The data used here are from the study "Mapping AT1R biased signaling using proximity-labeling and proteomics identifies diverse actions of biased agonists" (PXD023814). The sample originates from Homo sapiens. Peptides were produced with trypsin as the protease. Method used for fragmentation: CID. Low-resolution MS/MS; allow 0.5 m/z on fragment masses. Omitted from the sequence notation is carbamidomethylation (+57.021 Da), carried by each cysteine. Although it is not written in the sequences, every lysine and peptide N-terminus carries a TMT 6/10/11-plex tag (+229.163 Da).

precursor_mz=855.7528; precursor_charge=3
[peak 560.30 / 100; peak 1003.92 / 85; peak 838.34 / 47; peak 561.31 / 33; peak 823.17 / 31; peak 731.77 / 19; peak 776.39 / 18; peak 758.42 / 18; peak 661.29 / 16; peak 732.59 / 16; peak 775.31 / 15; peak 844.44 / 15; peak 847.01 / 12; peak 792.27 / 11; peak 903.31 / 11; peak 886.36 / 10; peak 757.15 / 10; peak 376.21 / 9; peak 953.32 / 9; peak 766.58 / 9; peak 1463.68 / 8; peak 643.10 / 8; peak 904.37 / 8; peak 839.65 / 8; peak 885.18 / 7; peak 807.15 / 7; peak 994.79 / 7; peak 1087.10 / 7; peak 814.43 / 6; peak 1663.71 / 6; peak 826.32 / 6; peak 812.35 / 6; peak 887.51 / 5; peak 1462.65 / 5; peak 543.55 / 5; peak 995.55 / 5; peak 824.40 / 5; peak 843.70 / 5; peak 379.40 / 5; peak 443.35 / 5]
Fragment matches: [(376.21, "y1"), (560.30, "y3"), (661.29, "y4"), (775.31, "y5"), (903.31, "y6"), (1462.65, "b12"), (731.77, "b12^2"), (953.32, "b16^2"), (1003.92, "b17^2"), (886.36, "y6-17"), (1463.68, "y11-18"), (766.58, "b13-18^2 or b13-17^2"), (776.39, "y12-17^2 or y12-18^2"), (823.17, "b6 or b14-18^2"), (561.31, "y3 iso1"), (887.51, "y6-17 iso1"), (904.37, "y6 iso1")]
Peptide call: ASCTSSSSSTNYSIQNTPSK
Estimated confidence: very likely, 90%
Calculated monoisotopic mass: 2564.2430 Da | Mass error: -2.5 ppm | Matched intensity: 63% | Taxon: Homo sapiens | Order taken from the database: A1-Y12, S13-I14, P18-S19